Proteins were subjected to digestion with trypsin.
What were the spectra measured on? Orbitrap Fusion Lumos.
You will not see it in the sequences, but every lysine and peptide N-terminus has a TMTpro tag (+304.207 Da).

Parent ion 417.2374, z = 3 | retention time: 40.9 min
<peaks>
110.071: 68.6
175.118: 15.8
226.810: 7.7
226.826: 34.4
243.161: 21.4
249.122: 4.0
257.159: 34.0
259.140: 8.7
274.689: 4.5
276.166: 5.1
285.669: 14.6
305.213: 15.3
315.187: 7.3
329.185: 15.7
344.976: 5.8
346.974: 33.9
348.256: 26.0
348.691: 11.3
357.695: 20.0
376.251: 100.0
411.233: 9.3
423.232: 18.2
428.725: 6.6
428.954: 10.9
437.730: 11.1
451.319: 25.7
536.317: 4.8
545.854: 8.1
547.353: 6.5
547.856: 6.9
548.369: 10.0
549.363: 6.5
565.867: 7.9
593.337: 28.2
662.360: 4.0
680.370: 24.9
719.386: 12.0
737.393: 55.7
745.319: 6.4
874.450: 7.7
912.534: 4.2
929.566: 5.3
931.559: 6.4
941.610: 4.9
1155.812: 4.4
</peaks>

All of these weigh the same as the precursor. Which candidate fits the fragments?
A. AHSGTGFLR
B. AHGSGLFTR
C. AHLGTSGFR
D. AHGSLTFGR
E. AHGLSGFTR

AHGSGLFTR, listed as B. The b and y ions that match come to 8 for A, 14 for B, 6 for C, 10 for D and 10 for E.

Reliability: confident
Marked peaks: 376.251 is b1 | 110.071 is imm. H | 737.393 is y7 | 257.159 is b2++ | 593.337 is y5 | 348.256 is a1 | 680.370 is y6 | 357.695 is b5++ | 423.232 is y3 | 175.118 is y1 | 329.185 is b4++ | 305.213 is cleaved tag | 285.669 is b3++ | 719.386 is y7-H2O | 348.691 is b5-H2O++ | 437.730 is y8++ | 411.233 is parent-H2O+++ | 259.140 is y2-NH3 | 874.450 is y8 | 428.725 is y8-H2O++ | 276.166 is y2 | 536.317 is y4 | 249.122 is internal-FT | 662.360 is y6-H2O